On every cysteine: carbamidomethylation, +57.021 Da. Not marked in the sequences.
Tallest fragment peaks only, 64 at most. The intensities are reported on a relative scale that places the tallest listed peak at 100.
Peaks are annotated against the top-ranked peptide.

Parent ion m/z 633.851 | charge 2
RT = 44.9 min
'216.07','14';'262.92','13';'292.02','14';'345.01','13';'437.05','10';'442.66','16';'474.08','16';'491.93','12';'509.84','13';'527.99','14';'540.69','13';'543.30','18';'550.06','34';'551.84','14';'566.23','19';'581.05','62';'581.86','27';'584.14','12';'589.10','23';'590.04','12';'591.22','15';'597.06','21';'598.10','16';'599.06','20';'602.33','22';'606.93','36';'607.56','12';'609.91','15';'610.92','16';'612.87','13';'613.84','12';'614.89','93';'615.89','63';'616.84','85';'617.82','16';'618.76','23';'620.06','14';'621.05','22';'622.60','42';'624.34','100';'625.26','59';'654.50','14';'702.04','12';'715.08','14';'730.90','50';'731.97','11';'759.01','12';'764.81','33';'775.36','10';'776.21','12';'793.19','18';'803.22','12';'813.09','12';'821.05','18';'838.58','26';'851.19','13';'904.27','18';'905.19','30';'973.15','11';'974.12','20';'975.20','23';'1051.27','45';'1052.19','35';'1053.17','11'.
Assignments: y9 1051.27; b2 216.07; b7-H2O 775.36; y9 M+1 1052.19
Top candidate: SKFTTIDDVLK
Probability correct: 0.99
Modifications: none
Formula: C57H95N13O19
Theoretical neutral mass: 1265.6867 Da
Explained intensity: 7%
Bond coverage: 1 of 10
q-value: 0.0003
Precursor neutral mass: 1265.687 Da
Residues whose order the peaks leave open: S1-K2, F3-K11

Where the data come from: The digest was prepared with trypsin. Peptides were fragmented with CID. Fragment masses are of low resolution, good to about 0.5 m/z.